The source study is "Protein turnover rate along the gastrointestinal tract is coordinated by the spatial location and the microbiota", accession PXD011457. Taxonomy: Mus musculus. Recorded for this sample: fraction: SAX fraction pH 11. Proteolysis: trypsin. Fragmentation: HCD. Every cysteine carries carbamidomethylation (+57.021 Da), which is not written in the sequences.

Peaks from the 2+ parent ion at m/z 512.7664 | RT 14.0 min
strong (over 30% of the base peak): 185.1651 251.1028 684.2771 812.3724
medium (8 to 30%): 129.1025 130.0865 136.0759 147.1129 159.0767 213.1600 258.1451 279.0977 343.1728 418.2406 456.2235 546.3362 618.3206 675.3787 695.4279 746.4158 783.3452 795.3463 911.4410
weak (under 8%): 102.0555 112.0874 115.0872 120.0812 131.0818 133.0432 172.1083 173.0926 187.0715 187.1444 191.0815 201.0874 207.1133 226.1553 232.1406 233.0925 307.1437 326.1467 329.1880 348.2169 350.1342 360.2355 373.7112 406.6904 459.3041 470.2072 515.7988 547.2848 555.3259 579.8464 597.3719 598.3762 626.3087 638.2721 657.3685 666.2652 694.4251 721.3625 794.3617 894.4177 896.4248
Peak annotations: 147.1129 is y1 +K; 307.1437 is y2 +C; 470.2072 is y3 +Y; 626.3087 is y4 +R; 812.3724 is y6 +GE; 406.6904 is y6²⁺; 911.4410 is y7 +V; 456.2235 is y7²⁺; 213.1600 is b2 +LV; 555.3259 is b5 +GER; 129.1025 is y1-H2O; 130.0865 is y1-NH3; 794.3617 is y6-H2O; 795.3463 is y6-NH3; 894.4177 is y7-NH3; 185.1651 is a2; 159.0767 is int. GE-CO; 187.0715 is int. GE; 343.1728 is int. GER; 102.0555 is immonium E; 112.0874 is immonium R-NH3; 133.0432 is immonium C(cam); 136.0759 is immonium Y
Candidate: LVGERYCK
Confidence: 0.99
Elemental formula: C44H73N13O13S
Theoretical neutral mass: 1023.5172 Da
Share of listed intensity explained: 50%
Bonds covered: 6 of 7
Organism: Mus musculus
Precursor neutral mass: 1023.518 Da
Stretches of unproven order: G3-E4